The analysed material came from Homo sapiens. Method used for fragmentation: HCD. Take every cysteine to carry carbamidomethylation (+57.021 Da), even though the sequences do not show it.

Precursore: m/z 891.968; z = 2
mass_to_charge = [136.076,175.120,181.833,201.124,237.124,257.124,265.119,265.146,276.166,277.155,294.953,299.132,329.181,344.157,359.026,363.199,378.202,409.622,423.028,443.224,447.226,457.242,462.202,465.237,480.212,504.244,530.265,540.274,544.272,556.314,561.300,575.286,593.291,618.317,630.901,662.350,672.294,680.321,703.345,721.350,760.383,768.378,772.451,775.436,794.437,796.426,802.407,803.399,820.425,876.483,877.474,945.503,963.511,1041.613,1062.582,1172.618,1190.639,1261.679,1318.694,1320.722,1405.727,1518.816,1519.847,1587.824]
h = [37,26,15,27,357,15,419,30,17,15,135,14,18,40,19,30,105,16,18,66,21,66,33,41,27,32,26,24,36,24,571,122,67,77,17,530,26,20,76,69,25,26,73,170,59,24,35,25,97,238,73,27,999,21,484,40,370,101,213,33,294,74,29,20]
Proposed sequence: TYLSGAQVSTITPTSTR
Confidence: confident
Calculated monoisotopic mass: 1781.9159 Da; Matched intensity: 85%; Backbone bonds with an ion: 14 of 16; Precursor neutral mass: 1781.921 Da; Stretches of unproven order: T1-Y2, P13-T14
Matched peaks: 136.076 -> Y immonium, 175.120 -> y1, 201.124 -> internal-LS, 237.124 -> a2, 257.124 -> internal-GAQ, 265.119 -> b2, 276.166 -> y2, 277.155 -> internal-YL, 329.181 -> internal-LSGA, 344.157 -> internal-SGAQ, 363.199 -> y3, 378.202 -> b3, 447.226 -> b4-H2O, 465.237 -> b4, 504.244 -> b5-H2O, 544.272 -> y5-NH3, 561.300 -> y5, 575.286 -> b6-H2O, 593.291 -> b6, 662.350 -> y6, 703.345 -> b7-H2O, 721.350 -> b7, 775.436 -> y7, 802.407 -> b8-H2O, 803.399 -> b8-NH3, 820.425 -> b8, 876.483 -> y8, 945.503 -> y9-H2O, 963.511 -> y9, 1062.582 -> y10, 1172.618 -> y11-H2O, 1190.639 -> y11, 1261.679 -> y12, 1318.694 -> y13, 1405.727 -> y14, 1518.816 -> y15